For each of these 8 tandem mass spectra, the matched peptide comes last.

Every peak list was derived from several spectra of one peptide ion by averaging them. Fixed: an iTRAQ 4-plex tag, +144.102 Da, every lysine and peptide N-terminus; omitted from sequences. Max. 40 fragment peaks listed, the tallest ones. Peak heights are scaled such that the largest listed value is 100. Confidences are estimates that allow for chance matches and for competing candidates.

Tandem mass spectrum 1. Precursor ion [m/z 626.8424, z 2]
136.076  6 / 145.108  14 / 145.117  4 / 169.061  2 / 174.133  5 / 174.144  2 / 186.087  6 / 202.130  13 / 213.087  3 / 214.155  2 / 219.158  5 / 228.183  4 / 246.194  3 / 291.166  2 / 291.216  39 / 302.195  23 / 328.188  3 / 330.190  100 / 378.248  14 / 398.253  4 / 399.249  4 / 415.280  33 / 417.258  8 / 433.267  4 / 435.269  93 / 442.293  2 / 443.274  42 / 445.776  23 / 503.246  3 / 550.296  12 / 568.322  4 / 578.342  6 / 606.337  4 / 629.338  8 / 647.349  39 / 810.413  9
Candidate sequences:
1. GQIYPDGSK	secure
Residues whose order the peaks leave open: none
Fragment matches:
- 330.190: b2
- 435.269: y3
- 443.274: b3
- 291.216: y1
- 647.349: y5
- 415.280: a3
- 302.195: a2
- 378.248: y2
- 145.108: cleaved tag
- 202.130: b1
- 550.296: y4
- 810.413: y6
- 417.258: y3-H2O
- 629.338: y5-H2O
- 578.342: a4
- 136.076: imm. Y
- 606.337: b4
- 213.087: int(PD)

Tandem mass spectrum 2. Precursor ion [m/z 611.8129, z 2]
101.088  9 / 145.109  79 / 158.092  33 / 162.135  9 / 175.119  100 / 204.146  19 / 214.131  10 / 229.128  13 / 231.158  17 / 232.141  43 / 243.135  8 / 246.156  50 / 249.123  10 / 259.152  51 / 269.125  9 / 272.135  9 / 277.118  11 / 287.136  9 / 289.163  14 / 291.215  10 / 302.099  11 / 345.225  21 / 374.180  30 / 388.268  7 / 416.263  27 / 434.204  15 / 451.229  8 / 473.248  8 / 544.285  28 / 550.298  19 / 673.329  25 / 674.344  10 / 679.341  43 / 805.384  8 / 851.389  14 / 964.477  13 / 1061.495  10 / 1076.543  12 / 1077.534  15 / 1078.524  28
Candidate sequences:
1. NLGDEVFER	secure
Residues whose order the peaks leave open: G3-D4, F7-E8
Fragment matches:
- 175.119: y1
- 145.109: cleaved tag
- 259.152: b1
- 679.341: y5
- 158.092: y1-NH3
- 544.285: b4
- 673.329: b5
- 550.298: y4
- 231.158: a1
- 434.204: y3-NH3
- 851.389: y7
- 964.477: y8
- 277.118: int(FE)
- 302.099: int(GDE)
- 249.123: int(FE-CO)
- 287.136: y2-NH3
- 451.229: y3

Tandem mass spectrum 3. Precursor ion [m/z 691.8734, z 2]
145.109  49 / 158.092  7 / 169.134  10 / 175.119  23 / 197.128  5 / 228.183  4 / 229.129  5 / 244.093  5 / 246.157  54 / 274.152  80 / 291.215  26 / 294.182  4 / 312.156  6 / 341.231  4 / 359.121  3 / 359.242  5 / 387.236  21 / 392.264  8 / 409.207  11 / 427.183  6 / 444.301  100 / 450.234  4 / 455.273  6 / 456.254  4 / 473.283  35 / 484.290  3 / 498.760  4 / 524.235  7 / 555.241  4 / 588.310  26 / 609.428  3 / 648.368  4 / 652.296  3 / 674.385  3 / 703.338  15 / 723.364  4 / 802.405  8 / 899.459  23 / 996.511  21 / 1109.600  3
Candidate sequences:
1. ELPPVDDQVAR	secure
Residues whose order the peaks leave open: Q8-V9
Fragment matches:
- 274.152: b1
- 246.157: y2
- 145.109: cleaved tag
- 473.283: y4
- 588.310: y5
- 899.459: y8
- 175.119: y1
- 387.236: b2
- 996.511: y9
- 703.338: y6
- 409.207: int(PPVD)
- 169.134: int(PV-CO)
- 802.405: y7
- 524.235: int(PPVDD)
- 158.092: y1-NH3
- 455.273: y4-H2O
- 312.156: int(PVD)
- 427.183: int(PVDD)
- 244.093: int(DQ)
- 229.129: y2-NH3
- 359.242: a2
- 197.128: int(PV)
- 450.234: y8 2+
- 456.254: y4-NH3
- 498.760: y9 2+
- 294.182: int(PPV)
- 555.241: int(PVDDQ)
- 652.296: int(PPVDDQ)
- 484.290: b3
- 359.121: int(DDQ)
- 1109.600: y10

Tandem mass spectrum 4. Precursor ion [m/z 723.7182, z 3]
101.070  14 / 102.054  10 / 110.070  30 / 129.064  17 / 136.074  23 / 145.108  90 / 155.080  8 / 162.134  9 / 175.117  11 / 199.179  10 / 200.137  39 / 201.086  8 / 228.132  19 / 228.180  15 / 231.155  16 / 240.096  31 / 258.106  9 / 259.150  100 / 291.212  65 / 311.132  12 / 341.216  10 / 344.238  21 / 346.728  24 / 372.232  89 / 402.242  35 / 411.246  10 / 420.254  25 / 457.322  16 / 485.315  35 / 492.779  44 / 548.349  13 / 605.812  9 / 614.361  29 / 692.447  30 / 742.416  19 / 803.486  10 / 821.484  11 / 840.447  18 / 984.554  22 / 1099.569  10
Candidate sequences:
1. NLIEQAEQDYEKEK	secure
Residues whose order the peaks leave open: A6-Q8
Fragment matches:
- 259.150: b1
- 145.108: cleaved tag
- 372.232: b2
- 291.212: y1
- 492.779: y5 2+
- 402.242: y2-H2O
- 485.315: b3
- 240.096: int(EQ-H2O)
- 692.447: y3
- 614.361: b4
- 420.254: y2
- 346.728: y3 2+
- 136.074: imm. Y
- 984.554: y5
- 344.238: a2
- 742.416: b5
- 457.322: a3
- 231.155: a1
- 101.070: imm. Q
- 821.484: y4
- 102.054: imm. E
- 803.486: y4-H2O
- 411.246: y4 2+
- 1099.569: y6
- 605.812: y7-NH3 2+
- 258.106: int(EQ)
- 201.086: int(AE)

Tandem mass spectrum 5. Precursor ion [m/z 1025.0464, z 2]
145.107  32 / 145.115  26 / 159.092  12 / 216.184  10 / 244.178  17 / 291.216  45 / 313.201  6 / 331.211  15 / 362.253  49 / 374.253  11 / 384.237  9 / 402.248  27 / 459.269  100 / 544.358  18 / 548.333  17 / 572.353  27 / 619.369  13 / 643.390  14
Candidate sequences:
1. VSAGLAENQSLSEAWAK	secure
Residues whose order the peaks leave open: E7-E13
Fragment matches:
- 459.269: b4
- 362.253: y2
- 291.216: y1
- 145.107: cleaved tag
- 572.353: b5
- 402.248: b3
- 544.358: a5
- 244.178: b1
- 548.333: y3
- 331.211: b2
- 643.390: b6
- 619.369: y4
- 159.092: imm. W
- 374.253: a3
- 216.184: a1
- 384.237: b3-H2O
- 313.201: b2-H2O

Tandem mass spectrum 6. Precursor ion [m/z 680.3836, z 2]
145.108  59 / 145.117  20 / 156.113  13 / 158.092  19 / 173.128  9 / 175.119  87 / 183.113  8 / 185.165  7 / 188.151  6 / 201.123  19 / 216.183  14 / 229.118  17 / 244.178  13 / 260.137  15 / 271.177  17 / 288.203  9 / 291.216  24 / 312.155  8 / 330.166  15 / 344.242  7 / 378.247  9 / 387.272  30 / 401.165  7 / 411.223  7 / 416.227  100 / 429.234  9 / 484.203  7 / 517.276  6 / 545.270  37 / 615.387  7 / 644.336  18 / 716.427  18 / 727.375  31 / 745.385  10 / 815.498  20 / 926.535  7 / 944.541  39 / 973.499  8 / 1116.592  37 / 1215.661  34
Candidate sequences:
1. VGDEVTVEVLR	secure
Residues whose order the peaks leave open: G2-D3, V7-E8
Fragment matches:
- 416.227: b3
- 175.119: y1
- 145.108: cleaved tag
- 944.541: y8
- 1116.592: y10
- 545.270: b4
- 727.375: b6-H2O
- 387.272: y3
- 815.498: y7
- 201.123: int(VT)
- 158.092: y1-NH3
- 644.336: b5
- 716.427: y6
- 271.177: y2-NH3
- 229.118: int(EV)
- 330.166: int(EVT)
- 216.183: a1
- 244.178: b1
- 745.385: b6
- 288.203: y2
- 429.234: int(EVTV)
- 173.128: int(VT-CO)
- 312.155: int(EVT-H2O)
- 183.113: int(VT-H2O)
- 973.499: b8
- 401.165: int(GDEV)
- 926.535: y8-H2O
- 615.387: y5
- 517.276: a4

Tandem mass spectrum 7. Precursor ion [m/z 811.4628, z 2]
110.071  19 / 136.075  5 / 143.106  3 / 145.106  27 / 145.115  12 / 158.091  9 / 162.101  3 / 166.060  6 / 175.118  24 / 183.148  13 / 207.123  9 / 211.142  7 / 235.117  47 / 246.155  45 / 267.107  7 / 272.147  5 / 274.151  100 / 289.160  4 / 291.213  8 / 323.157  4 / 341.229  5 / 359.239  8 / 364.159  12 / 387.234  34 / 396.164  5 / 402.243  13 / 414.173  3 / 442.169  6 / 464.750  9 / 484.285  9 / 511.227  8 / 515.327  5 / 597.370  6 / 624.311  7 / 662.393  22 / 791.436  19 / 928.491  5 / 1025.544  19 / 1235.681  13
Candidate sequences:
1. EIPLPHEFILNR	secure
Residues whose order the peaks leave open: none
Fragment matches:
- 274.151: b1
- 235.117: int(PH)
- 246.155: a1
- 387.234: b2
- 145.106: cleaved tag
- 175.118: y1
- 662.393: y5
- 110.071: imm. H
- 791.436: y6
- 1025.544: y8
- 183.148: int(IP-CO)
- 402.243: y3
- 1235.681: y10
- 364.159: int(PHE)
- 464.750: y7 2+
- 207.123: int(PH-CO)
- 484.285: b3
- 158.091: y1-NH3
- 511.227: int(PHEF)
- 359.239: a2
- 267.107: int(HE)
- 624.311: int(PHEFI)
- 211.142: int(IP)
- 597.370: b4
- 515.327: y4
- 396.164: int(HEF-H2O)
- 928.491: y7
- 289.160: y2
- 414.173: int(HEF)

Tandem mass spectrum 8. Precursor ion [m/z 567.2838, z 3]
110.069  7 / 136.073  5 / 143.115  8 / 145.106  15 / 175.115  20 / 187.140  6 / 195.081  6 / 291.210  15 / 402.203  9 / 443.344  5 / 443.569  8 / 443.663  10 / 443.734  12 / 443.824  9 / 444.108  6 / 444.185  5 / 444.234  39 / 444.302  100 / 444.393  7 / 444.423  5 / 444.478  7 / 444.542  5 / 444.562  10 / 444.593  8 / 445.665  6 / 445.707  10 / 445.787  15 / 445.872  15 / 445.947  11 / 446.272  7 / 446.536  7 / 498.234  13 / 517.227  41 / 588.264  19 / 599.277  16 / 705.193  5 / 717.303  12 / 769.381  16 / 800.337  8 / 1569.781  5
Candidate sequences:
1. AGEDAETLGLTGHER	secure
Residues whose order the peaks leave open: A1-E3, T7-L8, G9-L10, G12-E14
Fragment matches:
- 517.227: b4
- 175.115: y1
- 588.264: b5
- 769.381: y7
- 599.277: y5
- 145.106: cleaved tag
- 498.234: y4
- 717.303: b6
- 402.203: b3
- 800.337: b7-H2O
- 110.069: imm. H

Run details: Taxon: Arabidopsis thaliana. Dissociation method: HCD.